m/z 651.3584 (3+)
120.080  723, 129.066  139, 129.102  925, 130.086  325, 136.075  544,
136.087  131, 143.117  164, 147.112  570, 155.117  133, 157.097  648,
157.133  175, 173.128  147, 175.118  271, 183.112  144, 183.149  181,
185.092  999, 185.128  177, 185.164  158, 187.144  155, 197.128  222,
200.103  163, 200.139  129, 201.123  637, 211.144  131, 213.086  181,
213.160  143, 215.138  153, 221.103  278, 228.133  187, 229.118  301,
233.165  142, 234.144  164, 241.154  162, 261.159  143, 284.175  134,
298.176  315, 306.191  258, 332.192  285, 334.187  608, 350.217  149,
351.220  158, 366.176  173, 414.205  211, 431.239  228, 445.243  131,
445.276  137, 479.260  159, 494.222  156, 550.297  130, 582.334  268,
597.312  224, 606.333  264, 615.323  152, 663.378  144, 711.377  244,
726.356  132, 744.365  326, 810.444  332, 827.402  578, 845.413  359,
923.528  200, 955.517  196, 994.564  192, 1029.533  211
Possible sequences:
1. (+26.02)-HGLPPSETIAIVEHINAK, 90%
Explained intensity: 70%
Source protein: Pyridoxal phosphate homeostasis protein (PLPBP, O94903)
Order not shown by the fragments: H1-G2, P5-S6, N16-A17
What each peak is:
185.092  int PS
129.102  y1-H2O
157.097  int PS-CO
201.123  y2-NH3
334.187  b3
827.402  b8-H2O
147.112  y1
845.413  b8
810.444  y7
744.365  b7
130.086  y1-NH3
229.118  int VE
332.192  y3
221.103  b2
582.334  y5
306.191  a3
711.377  y6
431.239  b4
597.312  b6-H2O
197.128  int TI-H2O
414.205  b8-H2O^2+
1029.533  b10
923.528  y8
994.564  y9
228.133  int IN
183.149  int LP-CO
185.128  int IA
157.133  int IA-CO
366.176  int VEH
479.260  int IVEH
185.164  int IV-CO
187.144  int TI-CO
215.138  int TI
615.323  b6
213.160  int IV
445.276  y4
726.356  b7-H2O
136.087  a1
211.144  int LP
200.139  y2-H2O

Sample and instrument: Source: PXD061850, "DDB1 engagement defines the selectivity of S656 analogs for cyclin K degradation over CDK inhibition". Source species: Homo sapiens. Sample conditions: strain: OCI-AML5; material: cells. The sample was digested using trypsin. Fragmentation by HCD; spectra measured on Q Exactive HF.